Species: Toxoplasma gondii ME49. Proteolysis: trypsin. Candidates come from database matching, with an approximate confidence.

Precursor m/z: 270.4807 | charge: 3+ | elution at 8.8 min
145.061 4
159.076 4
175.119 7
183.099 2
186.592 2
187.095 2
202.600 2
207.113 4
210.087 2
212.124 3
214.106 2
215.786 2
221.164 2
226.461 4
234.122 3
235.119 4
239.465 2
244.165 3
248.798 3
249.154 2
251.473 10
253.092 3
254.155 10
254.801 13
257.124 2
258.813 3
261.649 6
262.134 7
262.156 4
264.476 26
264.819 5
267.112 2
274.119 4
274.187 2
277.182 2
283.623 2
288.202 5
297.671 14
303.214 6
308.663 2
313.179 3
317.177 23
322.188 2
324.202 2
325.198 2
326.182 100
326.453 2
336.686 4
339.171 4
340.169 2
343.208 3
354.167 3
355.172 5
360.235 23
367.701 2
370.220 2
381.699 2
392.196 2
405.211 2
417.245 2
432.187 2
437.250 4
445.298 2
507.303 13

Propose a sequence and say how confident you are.
1. GTGSFGKR, 0.99

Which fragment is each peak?
145.06 -> int(GS) | 159.08 -> b2 | 175.12 -> y1 | 251.47 -> y7^3 | 254.16 -> y4^2 | 264.48 -> parent-H2O^3 | 297.67 -> y5^2 | 303.21 -> y2 | 317.18 -> y6-H2O^2 | 326.18 -> y6^2 | 343.21 -> y3-NH3 | 360.24 -> y3 | 367.70 -> y7-H2O^2 | 432.19 -> b5-H2O | 507.30 -> y4